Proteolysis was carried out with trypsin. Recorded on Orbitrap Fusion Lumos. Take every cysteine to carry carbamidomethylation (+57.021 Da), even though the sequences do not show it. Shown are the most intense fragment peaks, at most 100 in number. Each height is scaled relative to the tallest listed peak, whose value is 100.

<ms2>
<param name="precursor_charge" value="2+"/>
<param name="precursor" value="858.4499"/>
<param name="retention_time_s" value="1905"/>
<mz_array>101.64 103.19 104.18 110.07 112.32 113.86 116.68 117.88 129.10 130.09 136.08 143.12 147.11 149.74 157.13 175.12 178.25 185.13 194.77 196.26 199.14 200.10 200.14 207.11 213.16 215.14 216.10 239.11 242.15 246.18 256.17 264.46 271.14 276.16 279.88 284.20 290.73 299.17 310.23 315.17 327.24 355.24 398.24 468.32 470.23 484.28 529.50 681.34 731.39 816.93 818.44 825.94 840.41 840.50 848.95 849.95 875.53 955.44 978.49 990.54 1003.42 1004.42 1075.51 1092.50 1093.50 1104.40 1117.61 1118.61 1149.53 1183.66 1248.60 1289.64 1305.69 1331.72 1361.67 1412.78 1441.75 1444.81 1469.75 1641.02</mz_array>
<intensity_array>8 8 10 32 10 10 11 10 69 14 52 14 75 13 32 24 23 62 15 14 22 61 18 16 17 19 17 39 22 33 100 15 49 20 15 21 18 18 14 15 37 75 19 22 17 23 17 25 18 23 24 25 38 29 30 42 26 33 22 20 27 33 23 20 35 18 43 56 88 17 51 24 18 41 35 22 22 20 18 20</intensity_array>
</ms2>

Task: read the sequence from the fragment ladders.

Precursor (2+) at m/z 858.4499: neutral mass 1714.885 Da.

Reading from the C-terminal end, the y series starts at water plus a proton (19.018):
y1 147.11: +128.09 = K
y2 246.18: +99.07 = V
y? 840.41: +594.23 = residues left unassigned
y? 955.44: +115.03 = D
y? 1092.50: +137.06 = H
y? 1149.53: +57.03 = G
y? 1248.60: +99.07 = V
y? 1361.67: +113.07 = L/I
Interval from the last y ion to the full peptide (MH+): 354.22 = residues left unassigned

For the b series, read from the N-terminus and start from a proton (1.007):
b2 185.13: +184.12 = a gap that fits A + L/I (order open)
b3 256.17: +71.04 = A
b4 355.24: +99.07 = V
b5 468.32: +113.08 = L/I
b? 990.54: +522.22 = residues left unassigned

Across the two ladders, b 990.54 to the complement of y 840.41: 114.05 = a mass that would fit N, or G + G
Across the two ladders, b 990.54 to the complement of y 246.18: 480.18 = residues left unassigned

From these steps alone: (184.12 Da)AVLVGHD(114.05 Da)(480.18 Da)VK. Each L may be isoleucine.

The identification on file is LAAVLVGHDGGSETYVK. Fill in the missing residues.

- LA: calculated 184.121, observed 184.12
- GG: calculated 114.043, observed 114.05
- SETY: calculated 480.186, observed 480.18
Total: 1714.889 Da calculated, 1714.885 Da from the precursor.

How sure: high
Annotated peaks:
m/z 147.11: y1
m/z 246.18: y2
m/z 840.41: y8
m/z 955.44: y9
m/z 1092.50: y10
m/z 1149.53: y11
m/z 1248.60: y12
m/z 1361.67: y13
m/z 681.34: y13^2+
m/z 185.13: b2
m/z 256.17: b3
m/z 355.24: b4
m/z 468.32: b5
m/z 990.54: b11
m/z 129.10: y1-H2O
m/z 130.09: y1-NH3
m/z 1289.64: b14-H2O
m/z 157.13: a2
m/z 327.24: a4
m/z 849.95: precursor-NH3^2+
m/z 242.15: int AAV
m/z 284.20: int AVL
m/z 110.07: Imm-H
m/z 136.08: Imm-Y